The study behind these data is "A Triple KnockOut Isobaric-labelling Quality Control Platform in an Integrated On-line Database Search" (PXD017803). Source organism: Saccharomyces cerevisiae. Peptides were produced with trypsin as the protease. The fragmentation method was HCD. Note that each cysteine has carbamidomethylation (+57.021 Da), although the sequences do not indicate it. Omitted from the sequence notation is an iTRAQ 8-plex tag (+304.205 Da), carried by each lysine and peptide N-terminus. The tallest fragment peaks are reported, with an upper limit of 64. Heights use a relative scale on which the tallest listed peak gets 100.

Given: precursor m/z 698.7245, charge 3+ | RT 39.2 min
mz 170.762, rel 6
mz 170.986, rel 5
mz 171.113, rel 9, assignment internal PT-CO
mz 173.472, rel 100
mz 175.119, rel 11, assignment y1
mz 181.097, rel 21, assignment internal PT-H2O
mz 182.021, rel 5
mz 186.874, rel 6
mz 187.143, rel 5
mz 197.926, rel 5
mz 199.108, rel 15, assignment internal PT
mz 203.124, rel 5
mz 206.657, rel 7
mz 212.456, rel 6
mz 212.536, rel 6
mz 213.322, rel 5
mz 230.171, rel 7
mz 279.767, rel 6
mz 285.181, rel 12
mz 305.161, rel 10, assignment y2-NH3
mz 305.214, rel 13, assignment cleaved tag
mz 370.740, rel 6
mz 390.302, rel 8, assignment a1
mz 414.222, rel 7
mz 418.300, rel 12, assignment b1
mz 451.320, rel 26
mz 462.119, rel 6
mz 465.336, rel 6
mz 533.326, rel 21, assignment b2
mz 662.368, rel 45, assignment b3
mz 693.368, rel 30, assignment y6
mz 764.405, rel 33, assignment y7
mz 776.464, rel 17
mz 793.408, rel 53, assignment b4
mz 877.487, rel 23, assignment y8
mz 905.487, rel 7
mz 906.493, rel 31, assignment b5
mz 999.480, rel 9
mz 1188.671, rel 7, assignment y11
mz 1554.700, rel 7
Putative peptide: LDEMLPTILAGVTNFR [confident, 99%]
PTMs: only the fixed ones
Backbone bonds with an ion: 9 of 15
Observed mass: 2093.152 Da
Order taken from the database: P6-I8, G11-F15